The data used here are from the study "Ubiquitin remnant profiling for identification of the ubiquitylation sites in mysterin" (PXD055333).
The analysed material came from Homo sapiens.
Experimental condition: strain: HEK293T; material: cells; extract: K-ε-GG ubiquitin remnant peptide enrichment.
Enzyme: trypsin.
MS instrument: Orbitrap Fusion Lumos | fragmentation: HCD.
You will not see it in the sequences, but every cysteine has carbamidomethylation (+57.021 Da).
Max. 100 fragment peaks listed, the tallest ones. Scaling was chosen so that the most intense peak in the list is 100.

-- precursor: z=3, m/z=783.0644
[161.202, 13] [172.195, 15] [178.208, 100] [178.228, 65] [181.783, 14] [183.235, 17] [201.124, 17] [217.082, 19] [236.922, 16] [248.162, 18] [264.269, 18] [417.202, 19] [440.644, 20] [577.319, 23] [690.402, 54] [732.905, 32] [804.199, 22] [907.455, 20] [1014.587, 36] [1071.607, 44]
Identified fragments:
- 248.16: y2 +TK
- 577.32: y5 +TDI
- 690.40: y6 +L
- 1014.59: y9 +PNI
- 1071.61: y10 +G
Candidate sequences:
1. K[GG]IWCFGPDGTGPNILTDITK (90%)
Modified residues: a diglycine remnant of ubiquitin on K1
Chemical formula: C105H163N27O32S
Theoretical neutral mass: 2346.1678 Da
Precursor mass error: +1.5 ppm
Share of listed intensity explained: 30%
Bond coverage: 5 of 19
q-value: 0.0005
Protein: Elongation factor 2 (EEF2, P13639)
Protein positions: 648-667
Precursor neutral mass: 2346.171 Da